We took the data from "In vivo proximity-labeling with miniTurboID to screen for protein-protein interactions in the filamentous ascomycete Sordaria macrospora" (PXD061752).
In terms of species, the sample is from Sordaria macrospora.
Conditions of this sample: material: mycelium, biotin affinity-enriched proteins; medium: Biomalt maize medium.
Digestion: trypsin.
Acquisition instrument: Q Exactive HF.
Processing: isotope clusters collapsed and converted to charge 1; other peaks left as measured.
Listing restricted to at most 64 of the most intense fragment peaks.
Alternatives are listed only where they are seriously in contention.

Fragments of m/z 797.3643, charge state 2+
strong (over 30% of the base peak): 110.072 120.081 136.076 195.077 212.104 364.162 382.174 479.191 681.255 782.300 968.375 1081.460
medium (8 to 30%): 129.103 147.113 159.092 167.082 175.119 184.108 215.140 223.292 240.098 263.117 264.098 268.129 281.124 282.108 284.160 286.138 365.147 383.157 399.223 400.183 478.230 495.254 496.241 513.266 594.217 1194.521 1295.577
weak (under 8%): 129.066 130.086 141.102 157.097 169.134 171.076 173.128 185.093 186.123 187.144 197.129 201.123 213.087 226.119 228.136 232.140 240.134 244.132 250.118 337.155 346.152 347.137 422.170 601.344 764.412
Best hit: NPSTLIWTSDGC[+57.0215]S[+27.9949]K (prob. 0.90)
Modifications: carbamidomethylation on C12 and formylation on S13
Formula: C67H104N18O25S
Error: -0.0 ppm
Matched intensity: 66%
Ion assignments: y_1-H2O at 129.103, y_1-NH3 at 130.086, y_1 at 147.113, PS-CO internal at 157.097, W immonium at 159.092, PS-H2O internal at 167.082, a_2 at 184.108, PS internal at 185.093, TL-CO internal at 187.144, b_2-NH3 at 195.077, TL-H2O internal at 197.129, b_2 at 212.104, TL internal at 215.140, y_2-H2O at 244.132, PST-H2O internal at 268.129, b_3-H2O at 281.124, b_3-NH3 at 282.108, PST internal at 286.138, b_4-H2O at 382.174, b_4-NH3 at 383.157, PSTL internal at 399.223, b_4 at 400.183, y_3 at 422.170, y_4 at 479.191, b_5-H2O at 495.254, b_5-NH3 at 496.241, b_5 at 513.266, y_5 at 594.217, y_6 at 681.255, y_7 at 782.300, y_8 at 968.375, y_9 at 1081.460, y_11 at 1295.577